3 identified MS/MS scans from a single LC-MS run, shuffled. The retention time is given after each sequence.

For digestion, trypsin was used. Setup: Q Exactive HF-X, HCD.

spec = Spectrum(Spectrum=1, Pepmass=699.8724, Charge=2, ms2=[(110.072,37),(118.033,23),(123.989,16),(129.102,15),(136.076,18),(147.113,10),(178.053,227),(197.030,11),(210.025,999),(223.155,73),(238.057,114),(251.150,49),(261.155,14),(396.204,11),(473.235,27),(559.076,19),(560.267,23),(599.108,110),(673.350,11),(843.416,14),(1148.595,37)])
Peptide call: HIYAQIISPDGGK (99%)
Fragment ions: 147.113 -> y(1) | 261.155 -> y(3) | 473.235 -> y(5) | 560.267 -> y(6) | 673.350 -> y(7) | 1148.595 -> y(11) | 251.150 -> b(2) | 129.102 -> y(1)-H2O | 396.204 -> b(3)-H2O | 223.155 -> a(2) | 110.072 -> immonium H | 136.076 -> immonium Y
Recorded at 42.7 min

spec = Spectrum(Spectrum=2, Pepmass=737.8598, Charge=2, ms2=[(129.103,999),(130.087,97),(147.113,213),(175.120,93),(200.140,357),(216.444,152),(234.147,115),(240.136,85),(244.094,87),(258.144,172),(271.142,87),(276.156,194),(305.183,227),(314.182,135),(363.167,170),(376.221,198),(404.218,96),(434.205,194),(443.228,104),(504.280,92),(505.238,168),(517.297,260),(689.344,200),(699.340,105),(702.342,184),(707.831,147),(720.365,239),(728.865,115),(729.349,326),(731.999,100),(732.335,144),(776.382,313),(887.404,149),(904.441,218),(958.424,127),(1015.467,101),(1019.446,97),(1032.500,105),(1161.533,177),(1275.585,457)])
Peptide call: AKNEQQSGDLQEK (99%)
Fragment ions: 147.113 -> y(1) | 276.156 -> y(2) | 404.218 -> y(3) | 517.297 -> y(4) | 689.344 -> y(6) | 776.382 -> y(7) | 904.441 -> y(8) | 1032.500 -> y(9) | 1161.533 -> y(10) | 1275.585 -> y(11) | 702.342 -> y(12)++ | 200.140 -> b(2) | 314.182 -> b(3) | 443.228 -> b(4) | 699.340 -> b(6) | 958.424 -> b(9) | 129.103 -> y(1)-H2O | 130.087 -> y(1)-NH3 | 258.144 -> y(2)-H2O | 887.404 -> y(8)-NH3 | 1015.467 -> y(9)-NH3 | 728.865 -> p-H2O++ | 729.349 -> p-NH3++ | 244.094 -> internal NE
Recorded at 17.4 min

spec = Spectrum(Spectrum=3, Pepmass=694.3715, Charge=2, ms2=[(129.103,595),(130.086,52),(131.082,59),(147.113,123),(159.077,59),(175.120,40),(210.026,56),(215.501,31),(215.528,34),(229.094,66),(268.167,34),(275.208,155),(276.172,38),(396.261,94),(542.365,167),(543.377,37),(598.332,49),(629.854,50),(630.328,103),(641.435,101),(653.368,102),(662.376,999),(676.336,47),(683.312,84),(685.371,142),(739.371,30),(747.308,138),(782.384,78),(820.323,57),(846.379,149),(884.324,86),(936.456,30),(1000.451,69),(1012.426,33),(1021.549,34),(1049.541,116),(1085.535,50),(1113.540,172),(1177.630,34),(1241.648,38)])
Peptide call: EAAM[+15.9949]RGDVPGLKK (99%)
Fragment ions: 147.113 -> y(1) | 275.208 -> y(2) | 542.365 -> y(5) | 641.435 -> y(6) | 629.854 -> y(12)++ | 747.308 -> b(7) | 846.379 -> b(8) | 1000.451 -> b(10) | 1113.540 -> b(11) | 1241.648 -> b(12) | 129.103 -> y(1)-H2O | 130.086 -> y(1)-NH3 | 683.312 -> b(7)-CH4SO | 782.384 -> b(8)-CH4SO | 936.456 -> b(10)-CH4SO | 1049.541 -> b(11)-CH4SO | 1177.630 -> b(12)-CH4SO | 662.376 -> p-CH4SO++ | 685.371 -> p-H2O++ | 268.167 -> internal PGL | 396.261 -> internal PGLK
Recorded at 23.0 min